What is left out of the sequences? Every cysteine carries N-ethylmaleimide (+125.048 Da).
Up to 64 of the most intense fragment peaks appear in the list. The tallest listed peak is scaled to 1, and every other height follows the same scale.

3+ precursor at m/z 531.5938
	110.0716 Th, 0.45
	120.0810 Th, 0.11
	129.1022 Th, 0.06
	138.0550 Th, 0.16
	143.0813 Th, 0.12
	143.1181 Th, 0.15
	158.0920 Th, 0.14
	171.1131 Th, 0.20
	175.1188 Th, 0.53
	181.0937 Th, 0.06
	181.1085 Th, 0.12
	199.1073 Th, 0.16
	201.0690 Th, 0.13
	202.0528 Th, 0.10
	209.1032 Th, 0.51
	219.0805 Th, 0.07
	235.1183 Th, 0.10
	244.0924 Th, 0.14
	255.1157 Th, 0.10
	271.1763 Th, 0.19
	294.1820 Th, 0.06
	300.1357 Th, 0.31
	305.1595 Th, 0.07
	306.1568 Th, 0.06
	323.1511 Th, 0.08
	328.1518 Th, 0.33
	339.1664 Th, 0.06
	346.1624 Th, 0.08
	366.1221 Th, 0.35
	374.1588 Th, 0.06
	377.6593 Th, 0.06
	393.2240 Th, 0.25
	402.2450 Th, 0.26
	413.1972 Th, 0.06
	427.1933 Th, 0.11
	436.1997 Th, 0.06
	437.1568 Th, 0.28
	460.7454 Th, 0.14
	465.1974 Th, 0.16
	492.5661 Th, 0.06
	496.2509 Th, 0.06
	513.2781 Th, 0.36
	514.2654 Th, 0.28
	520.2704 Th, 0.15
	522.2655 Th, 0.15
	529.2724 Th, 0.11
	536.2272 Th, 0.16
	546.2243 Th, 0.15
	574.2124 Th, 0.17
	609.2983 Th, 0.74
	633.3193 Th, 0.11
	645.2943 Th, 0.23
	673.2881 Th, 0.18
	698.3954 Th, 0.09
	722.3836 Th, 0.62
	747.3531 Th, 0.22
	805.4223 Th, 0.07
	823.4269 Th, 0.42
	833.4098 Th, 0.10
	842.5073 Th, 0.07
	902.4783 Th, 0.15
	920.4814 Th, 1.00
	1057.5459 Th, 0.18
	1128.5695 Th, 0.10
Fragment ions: 175.12: y1, 393.22: y3, 522.27: y4, 609.30: y5, 722.38: y6, 823.43: y7, 920.48: y8, 460.75: y8++, 1057.55: y9, 529.27: y9++, 1128.57: y10, 633.32: y11++, 747.35: y12++, 465.20: b3, 536.23: b4, 673.29: b5, 436.20: b7++, 158.09: y1-NH3, 305.16: y2-NH3, 805.42: y7-H2O, 902.48: y8-H2O, 520.27: y9-H2O++, 427.19: b7-H2O++, 300.14: a2, 645.29: a5, 171.11: PT-CO internal, 181.11: HA-CO internal, 199.11: PT internal, 209.10: HA internal, 235.12: HP internal, 306.16: AHP internal, 346.16: HAH internal, 366.12: CH internal, 437.16: CHA internal, 110.07: H immonium, 120.08: F immonium
Putative peptide: VCHAHPTLSEAFR
Certainty: very high, 99%
Modifications: only the fixed ones
Chemical formula: C70H105N21O20S
Calculated monoisotopic mass: 1591.7565 Da
Error: +1.9 ppm
Matched intensity: 71%
Backbone bonds with an ion: 11 of 12
Protein: Dihydrolipoyl dehydrogenase, mitochondrial (Dld, Q6P6R2)
Protein's organism: Rattus norvegicus
Order not fixed by the main ion series: A11-F12

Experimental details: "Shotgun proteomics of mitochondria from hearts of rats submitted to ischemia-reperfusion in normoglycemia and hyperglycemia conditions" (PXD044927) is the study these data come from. The biological source of the sample is Rattus norvegicus. Recorded for this sample: material: cardiac mitochondria; treatment: ex vivo ischemia-reperfusion; medium: hyperglycemic Krebs-Henseleit buffer. Enzymatic digestion was performed using trypsin. The mass spectrometer used for acquisition was Q Exactive HF.